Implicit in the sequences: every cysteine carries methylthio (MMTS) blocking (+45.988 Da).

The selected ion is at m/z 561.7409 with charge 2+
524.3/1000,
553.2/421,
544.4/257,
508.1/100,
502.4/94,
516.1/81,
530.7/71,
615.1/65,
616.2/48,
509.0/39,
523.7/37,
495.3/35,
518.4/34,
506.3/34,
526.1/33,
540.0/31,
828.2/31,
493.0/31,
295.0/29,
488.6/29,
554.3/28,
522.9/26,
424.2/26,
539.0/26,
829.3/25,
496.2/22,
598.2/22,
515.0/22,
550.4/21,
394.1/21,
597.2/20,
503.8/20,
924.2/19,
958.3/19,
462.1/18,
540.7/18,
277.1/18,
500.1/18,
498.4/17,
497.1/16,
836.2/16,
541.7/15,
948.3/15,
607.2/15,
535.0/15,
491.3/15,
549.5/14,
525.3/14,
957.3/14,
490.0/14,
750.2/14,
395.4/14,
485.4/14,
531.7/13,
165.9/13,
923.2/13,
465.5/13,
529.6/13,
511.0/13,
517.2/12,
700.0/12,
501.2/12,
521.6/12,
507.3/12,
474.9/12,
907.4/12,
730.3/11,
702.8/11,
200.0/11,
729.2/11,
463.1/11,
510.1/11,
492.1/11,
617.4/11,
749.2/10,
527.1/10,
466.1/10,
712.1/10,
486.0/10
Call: GQTGGDVNVEM[Oxidation]
Reliability: firm
Mods: oxidation on M11 | Bonds covered: 4 of 10 | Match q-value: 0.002 | Organism: Homo sapiens | Neutral mass: 1121.467 Da | Cleavage: one end was not made by the enzyme | Residues the ladder does not order: G1-D6, E10-M11
Peak identities:
- 295.0: y2
- 394.1: y3
- 508.1: y4
- 516.1: b6
- 615.1: b7
- 828.2: b9
- 597.2: b7-H2O
- 598.2: b7-NH3
- 509.0: y4 M+1
- 517.2: b6 M+1

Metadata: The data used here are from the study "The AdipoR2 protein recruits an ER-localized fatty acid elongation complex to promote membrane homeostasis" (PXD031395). The study's record names Caenorhabditis elegans and Homo sapiens. Experimental condition: material: whole worms; genotype: HA::PAQR-2 (endogenous tag); extract: anti-HA immunoprecipitate; method: Orbitrap Fusion, CID ion trap. The peptides result from digestion with trypsin. Fragmentation | CID. Fragments were measured at unit resolution, so match them within 0.5 m/z.